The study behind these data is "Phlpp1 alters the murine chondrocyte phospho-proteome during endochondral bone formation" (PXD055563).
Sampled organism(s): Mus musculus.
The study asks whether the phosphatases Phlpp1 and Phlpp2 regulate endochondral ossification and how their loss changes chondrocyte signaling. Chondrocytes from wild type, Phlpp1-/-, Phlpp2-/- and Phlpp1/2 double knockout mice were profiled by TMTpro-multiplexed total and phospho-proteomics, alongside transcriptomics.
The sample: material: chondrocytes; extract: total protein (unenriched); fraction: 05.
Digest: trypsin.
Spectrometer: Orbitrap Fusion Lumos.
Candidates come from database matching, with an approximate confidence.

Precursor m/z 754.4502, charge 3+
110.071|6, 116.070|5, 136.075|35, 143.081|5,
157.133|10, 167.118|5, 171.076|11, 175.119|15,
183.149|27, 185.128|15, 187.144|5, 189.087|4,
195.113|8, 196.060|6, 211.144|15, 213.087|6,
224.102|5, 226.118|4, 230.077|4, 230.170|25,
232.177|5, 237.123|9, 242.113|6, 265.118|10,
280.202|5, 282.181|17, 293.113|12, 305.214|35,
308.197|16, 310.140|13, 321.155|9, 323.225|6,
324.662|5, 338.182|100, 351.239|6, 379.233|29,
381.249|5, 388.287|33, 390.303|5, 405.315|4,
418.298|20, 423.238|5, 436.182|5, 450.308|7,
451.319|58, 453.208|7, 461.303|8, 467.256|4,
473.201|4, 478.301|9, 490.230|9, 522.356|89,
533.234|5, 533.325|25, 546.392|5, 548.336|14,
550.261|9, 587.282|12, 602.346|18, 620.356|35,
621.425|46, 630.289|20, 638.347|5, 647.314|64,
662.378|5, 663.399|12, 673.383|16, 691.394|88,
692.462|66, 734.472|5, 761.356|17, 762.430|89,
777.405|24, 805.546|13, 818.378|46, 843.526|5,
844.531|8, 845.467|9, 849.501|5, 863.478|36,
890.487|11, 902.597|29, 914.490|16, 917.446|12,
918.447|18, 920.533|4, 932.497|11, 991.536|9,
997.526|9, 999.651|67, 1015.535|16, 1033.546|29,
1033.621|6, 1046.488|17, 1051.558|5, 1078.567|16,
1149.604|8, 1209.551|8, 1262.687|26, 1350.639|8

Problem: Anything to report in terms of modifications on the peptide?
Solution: Yes, specifically a TMTpro tag on K6 and a TMTpro tag on K16.

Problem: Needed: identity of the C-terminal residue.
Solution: K (lysine).

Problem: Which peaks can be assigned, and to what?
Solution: 451.319 = y1 +K(+304.21) | 522.356 = y2 +A | 621.425 = y3 +V | 692.462 = y4 +A | 805.546 = y5 +I | 902.597 = y6 +P | 999.651 = y7 +P | 185.128 = b2 +IA | 1033.621 = b7 | 1262.687 = b9 +ND | 167.118 = b2-18 | 157.133 = a2 | 282.181 = internal PIA | 308.197 = internal PPI | 310.140 = internal DPP | 379.233 = internal PPIA | 381.249 = internal PIAV | 478.301 = internal PPIAV | 662.378 = internal K(+304.21)DN | 734.472 = internal STLK(+304.21) | 777.405 = internal K(+304.21)DND | 305.214 = intact tag

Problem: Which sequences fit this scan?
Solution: IASTLK(+304.21)DNDPPIAVAK(+304.21) [firm, 99%]

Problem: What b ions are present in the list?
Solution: b2, b7 and b9.